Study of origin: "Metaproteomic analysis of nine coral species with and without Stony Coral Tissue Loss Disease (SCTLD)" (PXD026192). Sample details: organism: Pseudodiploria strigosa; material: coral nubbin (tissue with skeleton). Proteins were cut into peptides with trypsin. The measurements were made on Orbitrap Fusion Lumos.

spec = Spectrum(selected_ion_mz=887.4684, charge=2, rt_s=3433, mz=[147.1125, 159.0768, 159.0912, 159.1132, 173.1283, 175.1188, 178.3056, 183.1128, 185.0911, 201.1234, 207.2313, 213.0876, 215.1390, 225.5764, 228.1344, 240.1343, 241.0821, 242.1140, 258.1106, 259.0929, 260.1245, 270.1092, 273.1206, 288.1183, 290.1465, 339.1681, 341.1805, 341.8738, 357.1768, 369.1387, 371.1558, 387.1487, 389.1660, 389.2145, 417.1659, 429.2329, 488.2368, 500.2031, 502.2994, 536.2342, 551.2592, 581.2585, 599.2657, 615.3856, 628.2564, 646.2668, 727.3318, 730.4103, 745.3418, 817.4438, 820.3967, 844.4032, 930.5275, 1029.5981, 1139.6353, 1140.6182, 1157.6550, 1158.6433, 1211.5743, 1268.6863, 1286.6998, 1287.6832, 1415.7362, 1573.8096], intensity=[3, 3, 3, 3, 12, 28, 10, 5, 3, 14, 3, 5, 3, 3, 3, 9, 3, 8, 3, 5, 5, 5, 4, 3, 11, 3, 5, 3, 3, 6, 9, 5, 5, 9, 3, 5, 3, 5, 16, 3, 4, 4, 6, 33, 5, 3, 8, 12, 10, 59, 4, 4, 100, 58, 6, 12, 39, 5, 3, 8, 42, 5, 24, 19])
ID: VTGTEEQVLSDILVDR
Match probability: 99%
Other contenders: none found
Modified residues: none
Precursor mass error: +3.7 ppm
Intensity explained: 87%
Bond coverage: 13 of 15
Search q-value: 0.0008
Order not shown by the fragments: V1-T2, G3-T4
Peak identities:
175.1188 → y1
290.1465 → y2
389.2145 → y3
502.2994 → y4
615.3856 → y5
730.4103 → y6
817.4438 → y7
930.5275 → y8
1029.5981 → y9
1157.6550 → y10
1286.6998 → y11
1415.7362 → y12
1573.8096 → y14
201.1234 → b2
488.2368 → b5
745.3418 → b7
844.4032 → b8
273.1206 → y2-NH3
1139.6353 → y10-H2O
1140.6182 → y10-NH3
1268.6863 → y11-H2O
183.1128 → b2-H2O
240.1343 → b3-H2O
341.1805 → b4-H2O
599.2657 → b6-H2O
727.3318 → b7-H2O
173.1283 → a2
159.0768 → internal TG
228.1344 → internal QV
241.0821 → internal EE-H2O
242.1140 → internal TGT-H2O
258.1106 → internal EQ
259.0929 → internal EE
260.1245 → internal TGT
270.1092 → internal GTE-H2O
288.1183 → internal GTE
339.1681 → internal EQV-H2O
357.1768 → internal EQV
369.1387 → internal EEQ-H2O
387.1487 → internal EEQ
389.1660 → internal TGTE
417.1659 → internal GTEE
429.2329 → internal LSDI